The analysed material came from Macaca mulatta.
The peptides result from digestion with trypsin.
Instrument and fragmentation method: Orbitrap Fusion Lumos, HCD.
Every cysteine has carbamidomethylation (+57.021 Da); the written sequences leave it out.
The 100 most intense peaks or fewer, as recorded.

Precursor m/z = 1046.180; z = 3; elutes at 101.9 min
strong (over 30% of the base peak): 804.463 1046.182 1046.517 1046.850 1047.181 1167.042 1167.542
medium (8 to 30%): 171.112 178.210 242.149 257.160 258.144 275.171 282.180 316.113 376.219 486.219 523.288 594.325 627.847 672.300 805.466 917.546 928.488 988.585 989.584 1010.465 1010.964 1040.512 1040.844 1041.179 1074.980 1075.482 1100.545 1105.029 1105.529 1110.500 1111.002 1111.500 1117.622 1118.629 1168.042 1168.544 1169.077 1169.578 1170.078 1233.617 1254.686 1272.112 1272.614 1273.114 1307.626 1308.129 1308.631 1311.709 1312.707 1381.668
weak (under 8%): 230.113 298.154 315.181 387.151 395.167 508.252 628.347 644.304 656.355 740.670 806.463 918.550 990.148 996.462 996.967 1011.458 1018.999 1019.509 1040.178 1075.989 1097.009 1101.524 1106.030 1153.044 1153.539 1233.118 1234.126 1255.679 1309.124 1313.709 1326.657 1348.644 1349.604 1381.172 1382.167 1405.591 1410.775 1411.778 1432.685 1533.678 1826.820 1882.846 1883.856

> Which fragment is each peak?
1046.517 parent^3 13C; 1046.850 parent^3 13C2; 1046.182 parent^3; 804.463 y7; 1047.181 parent^3 13C3; 1167.542 b21^2 13C; 1167.042 b21^2; 1168.042 b21^2 13C2; 376.219 y3; 1311.709 y12; 805.466 y7 13C; 988.585 y9; 1169.578 y21^2 13C; 1117.622 y10; 1111.002 b20^2 13C; 1105.529 y20^2 13C; 523.288 y4; 1312.707 y12 13C; 1110.500 b20^2; 258.144 y2-17; 1040.844 parent-17^3 13C; 1308.129 b24^2 13C; 1308.631 b24^2 13C2; 917.546 y8; 1040.512 parent-17^3; 594.325 y5; 1169.077 y21^2; 1105.029 y20^2; 1075.482 b19^2 13C; 171.112 b2; 486.219 b5; 1170.078 y21^2 13C2; 275.171 y2; 1233.617 y22^2 13C; 989.584 y9 13C; 1381.668 b25^2 13C; 672.300 b6; 1307.626 b24^2; 1168.544 b21^2 13C3; 1254.686 y11; 1118.629 y10 13C; 1041.179 parent-17^3 13C2; 242.149 b3; 257.160 y2-18; 928.488 b8; 1272.614 b23^2 13C; 1074.980 b19^2; 1111.500 b20^2 13C2; 1010.964 b18^2 13C; 1100.545 b10; 1010.465 b18^2; 627.847 y11^2; 316.113 internal-AED; 282.180 internal-ALP; 1272.112 b23^2; 1273.114 b23^2 13C2; 644.304 a6; 1234.126 y22^2 13C2; 1233.118 y22^2; 1075.989 b19^2 13C2; 230.113 internal-TQ; 315.181 internal-WK; 1106.030 y20^2 13C2; 1382.167 b25^2 13C2; 1410.775 y13; 1011.458 b18^2 13C2; 1411.778 y13 13C; 1309.124 b24^2 13C3; 1313.709 y12 13C2; 1019.509 y18^2 13C; 1040.178 parent-18^3; 1883.856 b17 13C; 387.151 internal-AAED; 395.167 internal-GHEA; 656.355 y12^2; 1381.172 b25^2; 918.550 y8 13C; 628.347 y11^2 13C; 1348.644 b12; 1018.999 y18^2; 806.463 y7 13C2; 1882.846 b17; 1255.679 y11 13C

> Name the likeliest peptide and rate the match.
* VAAEDWKKGDTFSCMVGHEALPLAFTQK, 0.99

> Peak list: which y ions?
y2, y3, y4, y5, y7, y8, y9, y10, y11, y12, y13, y18, y20, y21 and y22.

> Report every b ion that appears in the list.
b2, b3, b5, b6, b8, b10, b12, b17, b18, b19, b20, b21, b23, b24 and b25.

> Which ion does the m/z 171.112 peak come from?
The peak at m/z 171.112 is b2: the first 2 residues (VA), charge 1+.